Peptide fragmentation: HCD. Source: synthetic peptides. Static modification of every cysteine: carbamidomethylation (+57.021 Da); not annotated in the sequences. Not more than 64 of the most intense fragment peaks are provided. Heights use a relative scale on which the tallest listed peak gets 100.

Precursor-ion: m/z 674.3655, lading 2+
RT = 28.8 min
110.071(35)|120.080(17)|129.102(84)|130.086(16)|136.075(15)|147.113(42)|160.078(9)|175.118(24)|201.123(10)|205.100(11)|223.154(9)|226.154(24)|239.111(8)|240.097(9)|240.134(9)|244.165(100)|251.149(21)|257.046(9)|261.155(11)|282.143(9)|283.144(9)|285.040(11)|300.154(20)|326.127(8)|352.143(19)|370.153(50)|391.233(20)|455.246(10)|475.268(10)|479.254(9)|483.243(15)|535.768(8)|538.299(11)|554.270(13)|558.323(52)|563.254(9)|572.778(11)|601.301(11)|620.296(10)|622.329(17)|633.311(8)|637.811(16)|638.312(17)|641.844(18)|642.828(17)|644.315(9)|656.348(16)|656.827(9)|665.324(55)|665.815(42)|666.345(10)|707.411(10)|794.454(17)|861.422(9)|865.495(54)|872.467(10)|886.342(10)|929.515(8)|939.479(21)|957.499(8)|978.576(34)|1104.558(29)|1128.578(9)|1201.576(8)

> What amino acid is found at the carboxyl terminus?
Lysine, symbol K.

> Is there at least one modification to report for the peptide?
No, none to report.

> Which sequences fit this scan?
MTHLAQKFFPK (confidence 0.99)

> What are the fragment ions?
147.113 -> y1 +K; 244.165 -> y2 +P; 391.233 -> y3 +F; 538.299 -> y4 +F; 794.454 -> y6 +QK; 865.495 -> y7 +A; 978.576 -> y8 +L; 558.323 -> y9++ +H; 370.153 -> b3 +MTH; 483.243 -> b4 +L; 554.270 -> b5 +A; 957.499 -> b8 +QKF; 479.254 -> b8++; 1104.558 -> b9 +F; 129.102 -> y1-H2O; 130.086 -> y1-NH3; 226.154 -> y2-H2O; 352.143 -> b3-H2O; 939.479 -> b8-H2O; 205.100 -> a2; 455.246 -> a4; 223.154 -> internal HL-CO; 251.149 -> internal HL; 475.268 -> internal AQKF; 110.071 -> imm. H; 120.080 -> imm. F

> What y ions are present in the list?
y1, y2, y3, y4, y6, y7, y8 and y9.

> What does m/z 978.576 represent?
That peak, m/z 978.576, is y8: the last 8 residues (LAQKFFPK), charge 1+.

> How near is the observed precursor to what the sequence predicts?
That is an error of -0.3 ppm, since the calculated m/z is 674.3657.